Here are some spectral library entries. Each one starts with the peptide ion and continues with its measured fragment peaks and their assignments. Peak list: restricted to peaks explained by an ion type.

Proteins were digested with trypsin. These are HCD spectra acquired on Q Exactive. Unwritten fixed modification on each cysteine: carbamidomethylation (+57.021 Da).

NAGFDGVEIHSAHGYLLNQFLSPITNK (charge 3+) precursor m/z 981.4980
120.08	40	F immonium
129.10	38	y1-H2O
130.09	12	y1-NH3
136.08	25	Y immonium
147.11	20	y1
157.10	6	int. GV
158.09	60	a2
169.06	31	b2-NH3
183.15	18	int. PI-CO
186.09	100	b2
211.14	15	int. PI
226.08	11	b3-NH3
228.14	9	int. LN
243.11	50	b3
261.16	24	y2
294.18	5	int. PIT-H2O
298.18	9	int. LSP
312.19	10	int. PIT
320.12	8	int. GFD
356.19	16	int. LNQ
362.21	38	y3
390.18	9	b4
426.24	6	int. PITN
475.29	6	y4
554.33	5	y5-H2O
555.32	10	y5-NH3
572.34	76	y5
641.36	6	y6-H2O
644.27	6	b7-NH3
659.37	47	y6
772.46	20	y7
834.89	6	b16^2+
891.44	7	b17^2+
919.53	27	y8
1020.53	5	y18^2+
1021.04	10	y18^2+ iso1
1030.56	6	y9-NH3
1031.56	6	y9-NH3 iso1
1040.48	5	b10
1142.55	12	b21^2+
1274.71	16	y11
1387.80	6	y12
Reliability: 0.99